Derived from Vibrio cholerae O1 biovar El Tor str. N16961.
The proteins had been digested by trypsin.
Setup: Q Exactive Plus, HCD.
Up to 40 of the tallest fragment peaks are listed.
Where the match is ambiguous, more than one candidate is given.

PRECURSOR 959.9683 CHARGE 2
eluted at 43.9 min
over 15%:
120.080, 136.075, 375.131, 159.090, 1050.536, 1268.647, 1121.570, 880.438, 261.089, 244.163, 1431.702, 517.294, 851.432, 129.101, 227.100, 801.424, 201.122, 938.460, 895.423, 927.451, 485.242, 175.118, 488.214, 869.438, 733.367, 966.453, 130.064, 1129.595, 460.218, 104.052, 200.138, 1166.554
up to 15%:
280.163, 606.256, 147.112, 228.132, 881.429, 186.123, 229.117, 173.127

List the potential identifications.
MENLYFAGLFTDGELAK
Estimated probability: 0.99
Runners-up: n/a

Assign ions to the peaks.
{"M immonium": 104.052, "F immonium": 120.080, "y1-H2O+": 129.101, "Y immonium": 136.075, "y1+": 147.112, "y2-H2O+": 200.138, "y2-NH3+": 201.122, "int. NL": 228.132, "b2+": 261.089, "b3+": 375.131, "a4+": 460.218, "b4+": 488.214, "y5+": 517.294, "y7+": 733.367, "y8+": 880.438, "y10+": 1050.536, "y11+": 1121.570, "y12+": 1268.647, "y13+": 1431.702}

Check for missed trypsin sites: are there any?
None present.

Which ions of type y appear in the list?
y1, y5, y7, y8, y10, y11, y12 and y13.